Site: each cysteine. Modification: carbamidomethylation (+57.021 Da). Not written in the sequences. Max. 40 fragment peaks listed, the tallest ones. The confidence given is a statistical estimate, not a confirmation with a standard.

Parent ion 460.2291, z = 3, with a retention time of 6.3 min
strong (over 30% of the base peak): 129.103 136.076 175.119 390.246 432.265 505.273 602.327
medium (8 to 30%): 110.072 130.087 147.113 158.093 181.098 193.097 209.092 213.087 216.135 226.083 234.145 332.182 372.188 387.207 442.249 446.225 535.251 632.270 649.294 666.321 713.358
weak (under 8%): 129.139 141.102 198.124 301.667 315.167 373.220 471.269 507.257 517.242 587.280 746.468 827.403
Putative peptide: KADGYNQPDSKR
Est. probability: 0.99
PTMs: none
Elemental formula: C57H91N19O21
Monoisotopic mass: 1377.6637 Da
Mass error: +1.3 ppm
Explained intensity: 62%
Bond coverage: 8 of 11
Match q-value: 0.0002
Protein: Heterogeneous nuclear ribonucleoprotein Q (Hnrnpr, Q8VHM5)
Stretches of unproven order: K1-D3, S10-K11
Annotation:
- imm Y, 136.076
- y1-NH3, 158.093
- y1, 175.119
- internal SK-H2O, 198.124
- internal PD, 213.087
- internal SK, 216.135
- y5^2, 301.667
- b3, 315.167
- b4, 372.188
- y3-NH3, 373.220
- y3, 390.246
- y4, 505.273
- a5, 507.257
- b5-H2O, 517.242
- b5, 535.251
- y5, 602.327
- b6-NH3, 632.270
- b6, 649.294
- y6-NH3, 713.358
- y7-NH3, 827.403

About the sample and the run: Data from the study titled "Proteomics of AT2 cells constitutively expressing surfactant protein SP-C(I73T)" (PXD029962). Sample source (organism): Mus musculus. AT2 cells isolated, proteins extracted by MPLEx, reduced, alkylated, trypsin digested, C18 desalted; nanoLC (70 cm C18) on Q Exactive HF-X, data-dependent HCD, label-free. Sample conditions: strain: C57BL/6J; material: isolated lung alveolar type 2 cells; genotype: wild type (WT/CreERT). The protease used was trypsin. Fragment ions were generated by HCD.